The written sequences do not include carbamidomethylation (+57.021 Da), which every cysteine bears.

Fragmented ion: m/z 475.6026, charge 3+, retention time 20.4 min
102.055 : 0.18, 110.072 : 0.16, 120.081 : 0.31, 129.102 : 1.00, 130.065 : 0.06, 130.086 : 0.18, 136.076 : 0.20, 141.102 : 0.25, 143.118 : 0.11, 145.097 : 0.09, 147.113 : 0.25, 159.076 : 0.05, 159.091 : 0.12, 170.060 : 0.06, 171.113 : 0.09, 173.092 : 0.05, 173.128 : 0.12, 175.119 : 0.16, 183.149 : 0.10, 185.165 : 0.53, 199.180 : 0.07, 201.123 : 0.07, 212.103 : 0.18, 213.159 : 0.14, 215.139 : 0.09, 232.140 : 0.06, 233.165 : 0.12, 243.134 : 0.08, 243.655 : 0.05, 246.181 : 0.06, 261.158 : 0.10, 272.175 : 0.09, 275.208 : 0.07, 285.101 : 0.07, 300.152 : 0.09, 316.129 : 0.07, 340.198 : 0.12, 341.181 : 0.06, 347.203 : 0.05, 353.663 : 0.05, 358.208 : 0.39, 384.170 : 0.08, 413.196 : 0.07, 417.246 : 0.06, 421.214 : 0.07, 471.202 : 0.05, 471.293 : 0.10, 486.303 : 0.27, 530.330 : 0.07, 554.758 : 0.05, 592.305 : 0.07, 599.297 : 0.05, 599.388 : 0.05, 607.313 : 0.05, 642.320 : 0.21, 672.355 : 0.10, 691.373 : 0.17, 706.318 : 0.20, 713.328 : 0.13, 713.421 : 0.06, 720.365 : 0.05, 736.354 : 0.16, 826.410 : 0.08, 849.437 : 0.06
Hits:
  KM(ox)HVSIEILPNK (confidence 99%)
PTMs: oxidation on M2
Chemical formula: C63H109N17O18S
Monoisotopic mass: 1423.7857 Da
Precursor error: +0.2 ppm
Share of listed intensity explained: 34%
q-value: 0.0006
Protein match: 3-phosphoshikimate 1-carboxyvinyltransferase (aroA, A3DGD9)
Species: Acetivibrio thermocellus
Neutral mass: 1423.786 Da
Ion assignments:
102.055 Imm-E
110.072 Imm-H
129.102 y1-H2O
130.086 y1-NH3
147.113 y1
261.158 y2
300.152 b5++
340.198 y3-H2O
341.181 y3-NH3
358.208 y3
413.196 b3
421.214 b7++
471.293 y4
599.297 b5
713.421 y6

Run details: The sample: organism: SEM1b microbial consortium (Ruminiclostridium thermocellum, Coprothermobacter proteolyticus, Methanothermobacter thermautotrophicus and others); material: cells from culture; medium: spruce cellulose medium; time: 23 h. Protease for the digest: trypsin. Spectra from Q Exactive, fragmentation method HCD.